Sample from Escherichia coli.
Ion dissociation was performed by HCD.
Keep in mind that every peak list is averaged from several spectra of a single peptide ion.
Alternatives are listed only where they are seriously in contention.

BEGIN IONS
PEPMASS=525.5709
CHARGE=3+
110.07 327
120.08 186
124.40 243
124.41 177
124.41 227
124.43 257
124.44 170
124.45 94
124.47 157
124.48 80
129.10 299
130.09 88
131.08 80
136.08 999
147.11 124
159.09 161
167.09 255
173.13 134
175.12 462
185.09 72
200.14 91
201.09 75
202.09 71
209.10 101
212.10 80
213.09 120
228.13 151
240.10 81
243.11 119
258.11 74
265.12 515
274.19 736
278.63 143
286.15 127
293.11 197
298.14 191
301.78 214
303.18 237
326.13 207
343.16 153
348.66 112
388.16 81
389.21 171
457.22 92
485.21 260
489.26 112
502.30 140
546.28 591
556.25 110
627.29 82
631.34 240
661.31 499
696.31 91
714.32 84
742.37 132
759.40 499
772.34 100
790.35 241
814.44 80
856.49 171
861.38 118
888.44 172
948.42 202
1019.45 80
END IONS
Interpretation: PSYHAASAEDGWQR 99%
PTMs: none
Monoisotopic mass: 1573.6910 Da
Explained intensity: 45%
Bond coverage: 11 of 13
From protein: Putative carboxymethylenebutenolidase (ysgA, P56262)
Organism: Escherichia coli
Peak assignments:
110.07	imm H
136.08	imm Y
159.09	imm W
175.12	y1
185.09	b2
201.09	internal AE
209.10	internal HA
243.11	b4++
278.63	b5++
286.15	y2-NH3
303.18	y2
348.66	b7-H2O++
388.16	internal SYH
457.22	a4
485.21	b4
489.26	y3
546.28	y4
556.25	b5
627.29	b6
661.31	y5
696.31	b7-H2O
714.32	b7
772.34	y6-H2O
790.35	y6
861.38	y7
948.42	y8
1019.45	y9